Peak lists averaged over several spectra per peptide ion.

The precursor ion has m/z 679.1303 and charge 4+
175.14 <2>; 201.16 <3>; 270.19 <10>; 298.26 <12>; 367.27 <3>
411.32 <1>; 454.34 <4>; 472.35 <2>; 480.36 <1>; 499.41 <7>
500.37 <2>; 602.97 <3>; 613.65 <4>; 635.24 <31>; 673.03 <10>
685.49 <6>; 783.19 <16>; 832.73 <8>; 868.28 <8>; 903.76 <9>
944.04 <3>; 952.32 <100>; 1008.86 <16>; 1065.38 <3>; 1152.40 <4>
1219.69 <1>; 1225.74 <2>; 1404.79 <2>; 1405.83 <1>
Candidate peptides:
1. ILALSSILPAAVSHDVAALADADRPAR | confident
Calculated mass: 2712.4923 Da; Matched intensity: 93%; Bonds covered: 13 of 26
Peak identities: 952.32 is y19²⁺, 635.24 is y19³⁺, 1008.86 is y20²⁺, 783.19 is y15²⁺, 298.26 is b3, 673.03 is y20³⁺, 270.19 is a3, 903.76 is y18²⁺, 868.28 is y17²⁺, 832.73 is y16²⁺, 499.41 is y4, 685.49 is y6, 613.65 is y12²⁺, 1152.40 is y23²⁺, 1065.38 is y21²⁺, 602.97 is y18³⁺, 1225.74 is y12, 175.14 is y1, 500.37 is y4 M+1, 411.32 is b4, 480.36 is b5-H2O

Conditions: This one is from Zea mays. Fragmentation technique: HCD. Expect fragment mass errors of up to 0.5 m/z.